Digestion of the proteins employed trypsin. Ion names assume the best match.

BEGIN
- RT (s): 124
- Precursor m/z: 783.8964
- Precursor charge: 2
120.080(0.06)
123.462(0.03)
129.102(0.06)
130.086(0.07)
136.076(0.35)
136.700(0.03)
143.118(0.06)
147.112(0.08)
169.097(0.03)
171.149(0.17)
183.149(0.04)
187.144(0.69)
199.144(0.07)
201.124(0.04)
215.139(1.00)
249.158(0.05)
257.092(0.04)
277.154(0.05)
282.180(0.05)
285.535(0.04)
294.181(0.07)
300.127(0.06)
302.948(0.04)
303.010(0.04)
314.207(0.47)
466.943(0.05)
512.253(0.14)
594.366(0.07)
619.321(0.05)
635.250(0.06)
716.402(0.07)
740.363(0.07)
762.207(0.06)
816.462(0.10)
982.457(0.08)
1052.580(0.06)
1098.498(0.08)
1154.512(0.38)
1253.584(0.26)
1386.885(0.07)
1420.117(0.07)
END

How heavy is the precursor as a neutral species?
Computed: 1565.778 Da. Method: (m/z − 1.00728) × 2.

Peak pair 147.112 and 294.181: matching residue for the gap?
Peak-to-peak difference 147.069; matches phenylalanine (F), residue mass 147.068.

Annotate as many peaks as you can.
* 120.080 = F immonium
* 129.102 = y(1)-H2O
* 130.086 = y(1)-NH3
* 147.112 = y(1)
* 171.149 = internal-VV-CO
* 187.144 = a(2)
* 199.144 = internal-VV
* 201.124 = internal-LS
* 215.139 = b(2)
* 277.154 = y(2)-NH3
* 294.181 = y(2)
* 314.207 = b(3)
* 512.253 = y(4)
* 740.363 = y(6)
* 982.457 = y(9)
* 1154.512 = y(11)
* 1253.584 = y(12)

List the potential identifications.
TLVVGDGANDLSMFK, 99%